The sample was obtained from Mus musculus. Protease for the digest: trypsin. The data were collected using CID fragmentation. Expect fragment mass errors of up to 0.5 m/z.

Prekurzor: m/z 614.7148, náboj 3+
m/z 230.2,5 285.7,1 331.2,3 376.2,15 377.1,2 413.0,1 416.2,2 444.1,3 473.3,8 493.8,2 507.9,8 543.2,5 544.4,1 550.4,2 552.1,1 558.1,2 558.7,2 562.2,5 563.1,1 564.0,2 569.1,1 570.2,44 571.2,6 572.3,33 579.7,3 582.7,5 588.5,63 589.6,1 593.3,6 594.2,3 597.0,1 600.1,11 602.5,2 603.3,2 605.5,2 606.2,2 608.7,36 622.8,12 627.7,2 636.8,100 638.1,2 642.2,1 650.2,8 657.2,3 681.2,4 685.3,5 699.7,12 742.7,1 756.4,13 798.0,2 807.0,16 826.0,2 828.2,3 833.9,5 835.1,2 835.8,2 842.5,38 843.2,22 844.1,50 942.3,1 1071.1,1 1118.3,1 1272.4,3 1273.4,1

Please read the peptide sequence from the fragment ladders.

The precursor ion (m/z 614.7148, charge 3+) has a neutral mass of 1841.123 Da.

We read the y series from the C-terminus, starting from water plus a proton (19.018):
y1 376.2: +357.2 = K(+229.16)
y2 473.3: +97.1 = P
y3 570.2: +96.9 = P
y5 828.2: +258.0 = perhaps E + E
The last y ion falls 1013.9 short of MH+, which corresponds to a gap (residues unknown)

b-ion series, N-terminus onward, starting at 1.007 (a proton):
b1 331.2: +330.2 = T with the terminal +229.16
b2 444.1: +112.9 = L/I
b3 543.2: +99.1 = V
b4 657.2: +114.0 = N

Joining the ladders at b 657.2 and y 828.2: 357.7 = K(+229.16)

Reading, N- to C-terminus: (tmt)-TLVNK(tmt)[258.0 Da]PPK(tmt) (unresolved stretches are given as masses). Leu and Ile weigh the same, so both are written L.

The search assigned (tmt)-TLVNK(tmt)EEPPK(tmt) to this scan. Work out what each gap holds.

The gap of 258.0 is EE, calculated 258.085.
The peptide's calculated mass is 1841.123 Da.

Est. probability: 99%
Fragment assignments: {"b7++": 636.8, "y3": 570.2, "precursor-H2O+++": 608.7, "b6++": 572.3, "y1": 376.2, "y9++": 756.4, "y8++ or y4": 699.7, "y2": 473.3, "y7++": 650.2, "b5++": 507.9, "y6++": 593.3, "y3 M+1": 571.2, "b3": 543.2, "b8++": 685.3, "b2": 444.1, "b4": 657.2, "y5": 828.2, "b1": 331.2, "y1 M+1": 377.1, "b3 M+1": 544.4}